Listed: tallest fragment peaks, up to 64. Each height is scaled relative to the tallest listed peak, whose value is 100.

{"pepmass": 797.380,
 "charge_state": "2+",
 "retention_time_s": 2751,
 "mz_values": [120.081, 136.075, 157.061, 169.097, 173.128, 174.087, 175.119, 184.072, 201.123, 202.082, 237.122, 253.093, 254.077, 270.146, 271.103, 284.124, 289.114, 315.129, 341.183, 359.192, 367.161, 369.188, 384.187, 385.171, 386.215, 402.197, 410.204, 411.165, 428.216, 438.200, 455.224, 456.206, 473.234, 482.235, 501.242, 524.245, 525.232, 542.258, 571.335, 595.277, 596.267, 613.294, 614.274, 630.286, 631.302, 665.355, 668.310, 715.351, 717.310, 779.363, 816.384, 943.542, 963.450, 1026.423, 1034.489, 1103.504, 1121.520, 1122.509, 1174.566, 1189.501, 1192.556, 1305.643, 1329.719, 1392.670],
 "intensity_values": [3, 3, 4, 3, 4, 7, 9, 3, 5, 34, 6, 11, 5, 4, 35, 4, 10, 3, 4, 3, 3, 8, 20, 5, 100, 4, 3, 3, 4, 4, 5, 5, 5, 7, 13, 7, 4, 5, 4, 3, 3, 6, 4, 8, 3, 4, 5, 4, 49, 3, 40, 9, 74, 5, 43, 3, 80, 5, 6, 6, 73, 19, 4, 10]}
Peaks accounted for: 175.119 y1 +R, 386.215 y3 +PN, 501.242 y4 +D, 630.286 y5 +E, 717.310 y6 +S, 816.384 y7 +V, 963.450 y8 +F, 482.235 y8^2, 1034.489 y9 +A, 1121.520 y10 +S, 1192.556 y11 +A, 1305.643 y12 +L, 1392.670 y13 +S, 202.082 b2 +NS, 289.114 b3 +S, 402.197 b4 +L, 473.234 b5 +A, 631.302 b7 +SA, 369.188 y3-17, 1103.504 y10-18, 184.072 b2-18, 271.103 b3-18, 384.187 b4-18, 385.171 b4-17, 455.224 b5-18, 456.206 b5-17, 542.258 b6-18, 613.294 b7-18, 614.274 b7-17, 174.087 a2, 173.128 internal SL-28, 201.123 internal SL, 359.192 internal SSLA, 120.081 F immonium
Candidates:
1. NSSLASAFVSEDPNR [99%]
Mods: none; Chemical formula: C66H104N20O26; Explained intensity: 84%; Bond coverage: 12 of 14; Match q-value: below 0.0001; Taxon: Sordaria macrospora; Precursor neutral mass: 1592.745 Da; Stretches of unproven order: N1-S2, P13-N14

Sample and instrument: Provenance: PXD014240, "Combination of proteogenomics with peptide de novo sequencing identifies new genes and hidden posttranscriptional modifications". The specimen is from Sordaria macrospora. Recorded for this sample: strain: R19027 (wild type); genotype: wild type; genome: PRJNA391581; material: mycelium; time: 7 days; medium: BMM liquid medium; method: trypsin digestion, pH 8. The proteins had been digested by trypsin.